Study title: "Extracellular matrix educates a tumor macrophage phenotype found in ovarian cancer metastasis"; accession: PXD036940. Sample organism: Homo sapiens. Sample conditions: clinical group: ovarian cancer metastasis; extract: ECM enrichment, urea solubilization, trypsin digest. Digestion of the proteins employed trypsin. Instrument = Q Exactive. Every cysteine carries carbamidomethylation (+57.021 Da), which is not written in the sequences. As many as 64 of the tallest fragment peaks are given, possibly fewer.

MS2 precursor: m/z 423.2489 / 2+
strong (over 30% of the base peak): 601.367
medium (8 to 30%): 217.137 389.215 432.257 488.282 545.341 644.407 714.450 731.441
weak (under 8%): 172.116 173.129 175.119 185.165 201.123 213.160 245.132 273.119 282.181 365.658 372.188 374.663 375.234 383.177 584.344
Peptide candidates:
* MILVVDR, probability 99%
Molecular formula: C37H68N10O10S
Theoretical neutral mass: 844.4841 Da
Matched intensity: 68%
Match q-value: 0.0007
Assignments: 175.119 = y1+, 185.165 = int(LV-CO), 213.160 = int(LV), 217.137 = a2+, 245.132 = b2+, 273.119 = y2-NH3+, 372.188 = y3-NH3+, 389.215 = y3+, 488.282 = y4+, 584.344 = y5-NH3+, 601.367 = y5+, 714.450 = y6+